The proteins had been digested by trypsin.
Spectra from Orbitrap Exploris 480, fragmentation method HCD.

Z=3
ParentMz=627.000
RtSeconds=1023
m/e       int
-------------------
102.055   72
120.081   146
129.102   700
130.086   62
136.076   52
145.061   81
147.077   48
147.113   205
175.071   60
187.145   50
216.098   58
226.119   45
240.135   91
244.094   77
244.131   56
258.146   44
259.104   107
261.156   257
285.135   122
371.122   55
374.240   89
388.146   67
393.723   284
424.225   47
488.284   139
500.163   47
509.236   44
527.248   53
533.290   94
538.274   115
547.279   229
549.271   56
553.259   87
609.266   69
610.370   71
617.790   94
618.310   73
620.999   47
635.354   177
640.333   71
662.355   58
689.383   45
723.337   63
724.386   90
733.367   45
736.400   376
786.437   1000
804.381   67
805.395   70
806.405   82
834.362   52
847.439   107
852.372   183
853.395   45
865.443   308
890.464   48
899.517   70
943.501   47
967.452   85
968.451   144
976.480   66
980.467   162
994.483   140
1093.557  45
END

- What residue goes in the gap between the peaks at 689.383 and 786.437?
  Gap: 97.054 | Match: proline (P) | Residue mass: 97.053

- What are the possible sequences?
  SSEKSGFEKIPEQTALK
ID confidence: 99%

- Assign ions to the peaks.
  147.113 (y1), 689.383 (y6), 786.437 (y7), 393.723 (y7²⁺), 899.517 (y8), 724.386 (y13²⁺), 175.071 (b2), 723.337 (b7), 852.372 (b8), 980.467 (b9), 1093.557 (b10), 547.279 (b10²⁺), 129.102 (y1-H2O), 130.086 (y1-NH3), 834.362 (b8-H2O), 538.274 (b10-H2O²⁺), 147.077 (a2), 620.999 (precursor-H2O³⁺), 527.248 (PEQTA internal), 640.333 (PEQTAL internal), 102.055 (Imm-E), 120.081 (Imm-F)
Probable co-eluting peptide: SGNEETFNINK, charge 2, m/z 626.80; its peaks: 145.061 (b2), 259.104 (b3), 261.156 (y2), 374.240 (y3), 388.146 (b4), 488.284 (y4), 635.354 (y5), 736.400 (y6), 865.443 (y7), 994.483 (y8)